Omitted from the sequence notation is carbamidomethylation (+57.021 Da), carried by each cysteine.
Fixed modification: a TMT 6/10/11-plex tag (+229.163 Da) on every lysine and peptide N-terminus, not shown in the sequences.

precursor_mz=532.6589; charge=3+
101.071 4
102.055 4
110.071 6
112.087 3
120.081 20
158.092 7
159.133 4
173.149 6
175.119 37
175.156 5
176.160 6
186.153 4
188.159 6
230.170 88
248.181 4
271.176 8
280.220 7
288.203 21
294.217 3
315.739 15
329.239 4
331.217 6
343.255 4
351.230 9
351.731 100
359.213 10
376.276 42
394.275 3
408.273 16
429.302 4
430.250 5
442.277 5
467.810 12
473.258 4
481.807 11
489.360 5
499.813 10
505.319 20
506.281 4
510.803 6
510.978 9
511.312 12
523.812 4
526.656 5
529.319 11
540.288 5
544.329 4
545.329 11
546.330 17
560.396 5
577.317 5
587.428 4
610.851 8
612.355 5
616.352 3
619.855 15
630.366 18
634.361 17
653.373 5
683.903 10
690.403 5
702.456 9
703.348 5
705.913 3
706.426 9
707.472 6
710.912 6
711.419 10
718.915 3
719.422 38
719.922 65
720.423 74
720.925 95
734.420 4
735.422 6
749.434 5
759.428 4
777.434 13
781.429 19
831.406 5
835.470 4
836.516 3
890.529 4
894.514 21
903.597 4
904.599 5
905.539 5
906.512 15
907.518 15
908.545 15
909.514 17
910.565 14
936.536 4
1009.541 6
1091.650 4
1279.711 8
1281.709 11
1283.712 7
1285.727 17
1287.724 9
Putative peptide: KDLFEEK, probability 0.50 / KDIFEEK, probability 0.50
The sequence fits with Ile and with Leu.
Fragment ions (best match): 102.055 = Imm-E, 120.081 = Imm-F, 230.170 = tag ion, 294.217 = b1^2+, 351.731 = b2^2+, 376.276 = y1, 408.273 = b3^2+, 481.807 = b4^2+, 505.319 = y2, 526.656 = precursor-H2O^3+, 546.330 = b5^2+, 587.428 = b1, 610.851 = b6^2+, 616.352 = y3-H2O, 634.361 = y3, 702.456 = b2, 781.429 = y4, 894.514 = y5, 1009.541 = y6, 1091.650 = b5

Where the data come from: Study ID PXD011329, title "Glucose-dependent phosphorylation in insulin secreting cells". The analysed material came from Rattus norvegicus. Sample conditions: strain: INS-1E; material: cell lysate; medium: Krebs-Ringer bicarbonate HEPES buffer; multiplexed conditions: high glucose 16.7 mM and low glucose 2.5 mM at 5, 30 and 60 min. Peptides were generated by digestion with trypsin. Instrument of acquisition: LTQ Orbitrap Elite.